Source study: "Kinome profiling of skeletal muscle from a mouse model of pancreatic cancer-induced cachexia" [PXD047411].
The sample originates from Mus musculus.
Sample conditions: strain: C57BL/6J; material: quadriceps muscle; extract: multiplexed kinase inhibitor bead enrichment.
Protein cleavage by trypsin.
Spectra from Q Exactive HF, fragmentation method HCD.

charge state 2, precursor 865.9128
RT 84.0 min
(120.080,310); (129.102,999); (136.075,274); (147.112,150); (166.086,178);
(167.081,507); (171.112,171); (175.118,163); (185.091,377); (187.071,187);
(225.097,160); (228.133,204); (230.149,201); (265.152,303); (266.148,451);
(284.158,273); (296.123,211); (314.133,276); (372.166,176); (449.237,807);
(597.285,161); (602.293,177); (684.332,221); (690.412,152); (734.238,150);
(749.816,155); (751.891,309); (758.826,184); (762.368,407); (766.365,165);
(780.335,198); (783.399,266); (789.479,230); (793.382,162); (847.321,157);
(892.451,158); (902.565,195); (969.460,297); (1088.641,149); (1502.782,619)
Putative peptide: VAAENAAGVGEPSEPSVF
Confidence: 0.90
Modifications: none
Formula: C75H115N19O28
Calculated mass: 1729.8159 Da
Bond coverage: 7 of 17
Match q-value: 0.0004
From protein: Titin (Ttn, A2ASS6)
Observed mass: 1729.811 Da
Specificity: one end was not made by the enzyme
Order taken from the database: V1-A2, A3-G8, G10-E11, P12-E14, P15-S16
Peak annotations:
F immonium 120.080
y1 166.086
b2 171.112
int(AGV) 228.133
y2 265.152
int(PSV-H2O) 266.148
int(PSV) 284.158
int(EPS-H2O) 296.123
int(EPS) 314.133
y4 449.237
int(PSEPSV) 597.285
b8 684.332
y7 762.368
b9-NH3 766.365
b9 783.399
b11 969.460